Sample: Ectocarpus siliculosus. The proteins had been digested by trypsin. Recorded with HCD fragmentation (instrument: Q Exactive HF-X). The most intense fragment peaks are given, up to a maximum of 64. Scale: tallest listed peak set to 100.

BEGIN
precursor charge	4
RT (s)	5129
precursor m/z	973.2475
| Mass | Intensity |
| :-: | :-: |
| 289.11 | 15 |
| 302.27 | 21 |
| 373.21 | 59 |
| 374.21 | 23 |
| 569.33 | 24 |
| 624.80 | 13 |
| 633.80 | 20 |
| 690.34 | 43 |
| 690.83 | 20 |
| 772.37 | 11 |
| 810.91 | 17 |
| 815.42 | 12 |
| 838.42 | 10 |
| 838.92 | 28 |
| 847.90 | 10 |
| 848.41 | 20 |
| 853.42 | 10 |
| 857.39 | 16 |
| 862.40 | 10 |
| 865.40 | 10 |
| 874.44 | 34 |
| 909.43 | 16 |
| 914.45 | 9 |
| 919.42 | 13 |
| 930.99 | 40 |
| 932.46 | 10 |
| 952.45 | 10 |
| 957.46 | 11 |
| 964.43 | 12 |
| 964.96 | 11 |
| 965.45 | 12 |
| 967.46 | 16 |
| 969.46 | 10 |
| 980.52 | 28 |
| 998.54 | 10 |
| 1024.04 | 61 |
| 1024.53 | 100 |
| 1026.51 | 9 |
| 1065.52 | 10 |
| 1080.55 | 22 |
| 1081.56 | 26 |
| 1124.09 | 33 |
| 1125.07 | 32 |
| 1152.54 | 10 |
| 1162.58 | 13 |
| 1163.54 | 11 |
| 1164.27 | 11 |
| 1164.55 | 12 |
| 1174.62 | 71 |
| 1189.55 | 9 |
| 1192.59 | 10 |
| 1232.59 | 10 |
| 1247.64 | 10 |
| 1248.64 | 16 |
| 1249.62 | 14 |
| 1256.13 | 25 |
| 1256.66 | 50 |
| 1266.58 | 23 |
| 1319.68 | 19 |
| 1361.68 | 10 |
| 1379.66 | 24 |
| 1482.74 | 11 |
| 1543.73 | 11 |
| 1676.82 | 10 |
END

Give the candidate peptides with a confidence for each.
SSNIN[+0.9840]GKLSYSNLYTSISVLAGHYASYGPKFPVPEK
Confidence: 0.90
Other contenders: nothing close

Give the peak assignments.
1024.53	y19 2+ 13C
1174.62	y22 2+
1024.04	y19 2+
373.21	y3
690.34	b13 2+
930.99	y17 2+
874.44	y16 2+
1124.09	y21 2+
980.52	y18 2+
838.92	y15 2+
1256.13	y23 2+
569.33	y5
1379.66	b13
1266.58	b12
1080.55	y20 2+
633.80	b12 2+
1319.68	y12
1248.64	y11
857.39	b16-NH3 2+
289.11	b3
624.80	b12-H2O 2+
815.42	b8
1482.74	y13
957.46	b18-NH3 2+
1676.82	y15
1152.54	b11
1065.52	b10
1361.68	b13-H2O
1247.64	y23-NH3 2+

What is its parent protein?
Photosystem II 11 kDa protein (PSB, D8LJ72), residues 151 to 186.

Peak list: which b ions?
b3, b8, b10, b11, b12 and b13.